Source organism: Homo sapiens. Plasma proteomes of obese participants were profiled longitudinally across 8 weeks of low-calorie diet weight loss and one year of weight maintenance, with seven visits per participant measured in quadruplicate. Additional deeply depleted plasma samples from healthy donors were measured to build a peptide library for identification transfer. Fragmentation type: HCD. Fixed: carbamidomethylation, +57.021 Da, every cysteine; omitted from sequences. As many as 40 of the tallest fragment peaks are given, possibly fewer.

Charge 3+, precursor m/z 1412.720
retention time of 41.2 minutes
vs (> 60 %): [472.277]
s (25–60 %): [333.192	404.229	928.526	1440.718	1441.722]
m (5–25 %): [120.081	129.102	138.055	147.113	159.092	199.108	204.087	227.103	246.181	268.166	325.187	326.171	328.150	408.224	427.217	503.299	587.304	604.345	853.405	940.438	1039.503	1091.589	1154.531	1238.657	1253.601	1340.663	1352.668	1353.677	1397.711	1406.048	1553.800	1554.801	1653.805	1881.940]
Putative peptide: ANPTVTLFPPSSEELQANKATLVCLISDFYPGAVTVAWK selected as M+1
Confidence in the match: 90%
Could also be: none
Modifications: only the fixed ones; Elemental formula: C194H300N46O58S; Calculated monoisotopic mass: 4234.1660 Da; Intensity explained: 47%
Assigned peaks:
- y1+, 147.113
- y2+, 333.192
- y3+, 404.229
- y4+, 503.299
- y5+, 604.345
- y9+, 928.526
- y10+, 1091.589
- y11+, 1238.657
- y12+, 1353.677
- y13+, 1440.718
- y14+, 1553.800
- y1-H2O+, 129.102
- int. PGAV, 325.187
- imm F, 120.081
- imm W, 159.092
- y13+ isotope, 1441.722
- y14+ isotope, 1554.801